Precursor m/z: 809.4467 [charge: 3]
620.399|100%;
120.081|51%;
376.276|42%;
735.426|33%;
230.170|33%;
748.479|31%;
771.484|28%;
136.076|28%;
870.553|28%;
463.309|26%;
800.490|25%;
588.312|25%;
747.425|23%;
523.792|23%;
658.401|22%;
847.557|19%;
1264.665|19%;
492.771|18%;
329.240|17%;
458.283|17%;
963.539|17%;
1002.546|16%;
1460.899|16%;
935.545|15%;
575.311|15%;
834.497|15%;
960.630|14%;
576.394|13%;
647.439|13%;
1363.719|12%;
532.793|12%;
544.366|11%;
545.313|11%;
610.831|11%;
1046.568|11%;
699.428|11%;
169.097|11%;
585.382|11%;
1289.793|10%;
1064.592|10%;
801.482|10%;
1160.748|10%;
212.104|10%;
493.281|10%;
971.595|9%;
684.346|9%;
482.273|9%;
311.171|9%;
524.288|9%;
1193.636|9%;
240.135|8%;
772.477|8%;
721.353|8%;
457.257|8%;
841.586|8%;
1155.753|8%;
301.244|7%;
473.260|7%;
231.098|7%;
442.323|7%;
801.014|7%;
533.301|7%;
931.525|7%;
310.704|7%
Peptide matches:
  [TMT6plex]-EIINTYTEAVQTVDPFK[TMT6plex]	99%
Modified residues: a TMT 6/10/11-plex tag on the N-terminus and a TMT 6/10/11-plex tag on K17
Elemental formula: C105[13C]8H178N22[15N]2O34
Explained intensity: 42%
Bonds covered: 12 of 16
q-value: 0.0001
Organism: Rattus norvegicus
Measured neutral mass: 2425.318 Da
Residues whose order the peaks leave open: E1-I3, T5-Y6, P15-F16
Marked peaks:
376.276  y1
620.399  y3
310.704  y3²⁺
735.426  y4
834.497  y5
935.545  y6
585.382  b3
699.428  b4
963.539  b6
1064.592  b7
1193.636  b8
1264.665  b9
1363.719  b10
523.792  y7-NH3²⁺
1046.568  b7-H2O
120.081  imm F
136.076  imm Y
230.170  whole tag

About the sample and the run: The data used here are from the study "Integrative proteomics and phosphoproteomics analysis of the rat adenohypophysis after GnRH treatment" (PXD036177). The sample is from Rattus norvegicus. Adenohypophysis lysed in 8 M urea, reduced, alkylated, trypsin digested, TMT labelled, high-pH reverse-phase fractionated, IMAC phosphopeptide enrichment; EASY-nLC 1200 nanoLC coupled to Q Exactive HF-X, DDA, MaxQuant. Conditions of this sample: material: adenohypophysis; multiplexed conditions: negative control and GnRH (gonadorelin) treated. For digestion, trypsin was used. Spectra were acquired by HCD fragmentation.